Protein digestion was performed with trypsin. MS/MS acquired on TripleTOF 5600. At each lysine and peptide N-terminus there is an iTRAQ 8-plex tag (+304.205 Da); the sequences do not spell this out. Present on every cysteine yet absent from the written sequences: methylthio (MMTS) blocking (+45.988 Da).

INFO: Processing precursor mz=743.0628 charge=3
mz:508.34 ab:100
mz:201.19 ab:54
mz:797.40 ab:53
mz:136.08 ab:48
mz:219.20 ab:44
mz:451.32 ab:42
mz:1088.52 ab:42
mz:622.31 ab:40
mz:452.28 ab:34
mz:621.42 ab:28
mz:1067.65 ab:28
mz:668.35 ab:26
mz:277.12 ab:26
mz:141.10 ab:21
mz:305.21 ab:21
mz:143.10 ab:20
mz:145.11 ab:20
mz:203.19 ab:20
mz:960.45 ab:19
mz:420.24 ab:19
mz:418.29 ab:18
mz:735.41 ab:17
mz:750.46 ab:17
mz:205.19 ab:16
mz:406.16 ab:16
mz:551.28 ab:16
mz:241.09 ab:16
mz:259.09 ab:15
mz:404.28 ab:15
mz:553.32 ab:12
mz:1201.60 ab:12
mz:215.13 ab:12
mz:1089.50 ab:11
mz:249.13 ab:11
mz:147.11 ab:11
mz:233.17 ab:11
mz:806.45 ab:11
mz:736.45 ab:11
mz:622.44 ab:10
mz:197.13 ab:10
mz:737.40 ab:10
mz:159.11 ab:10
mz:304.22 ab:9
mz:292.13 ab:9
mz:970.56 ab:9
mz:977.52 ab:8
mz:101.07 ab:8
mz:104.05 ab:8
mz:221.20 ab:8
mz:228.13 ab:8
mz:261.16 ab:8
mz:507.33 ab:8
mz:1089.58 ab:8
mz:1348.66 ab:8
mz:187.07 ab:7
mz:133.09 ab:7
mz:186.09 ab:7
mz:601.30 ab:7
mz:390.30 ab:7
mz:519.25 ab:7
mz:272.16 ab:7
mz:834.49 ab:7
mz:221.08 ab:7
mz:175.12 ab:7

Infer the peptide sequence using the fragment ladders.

The precursor sits at m/z 743.0628 with charge 3+, so the neutral mass is 2226.167 Da.

The y series goes from the C-terminus, and its starting value is water plus a proton (19.018):
y1 451.32: +432.30 = K(+304.21)
y2 508.34: +57.02 = G
y3 621.42: +113.08 = L/I
y4 750.46: +129.04 = E
From the last y ion to the intact peptide (MH+): 1476.71 = unidentified residues

From a start of one proton (1.007), the b ions read from the N-terminal end:
b1 452.28: +451.27 = F with the terminal +304.21
b2 553.32: +101.04 = T
b3 668.35: +115.03 = D
b4 797.40: +129.05 = E
b5 960.45: +163.05 = Y
b6 1088.52: +128.07 = Q
b7 1201.60: +113.08 = L/I
b8 1348.66: +147.06 = F

Between the cleavages of b 1348.66 and y 750.46, by the precursor mass: 129.06 = E

The sequence assigned to this spectrum is FTDEYQLFEELGK, and its computed mass is 2226.167 Da. The steps do not tell L from I, so the letters chosen there are not shown by the ladders.

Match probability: 99%
Peak identities: 101.07 [immonium Q], 136.08 [immonium Y], 305.21 [whole tag], 451.32 [y1], 452.28 [b1], 508.34 [y2], 553.32 [b2], 621.42 [y3], 668.35 [b3], 750.46 [y4], 797.40 [b4], 960.45 [b5], 1088.52 [b6], 1201.60 [b7], 1348.66 [b8]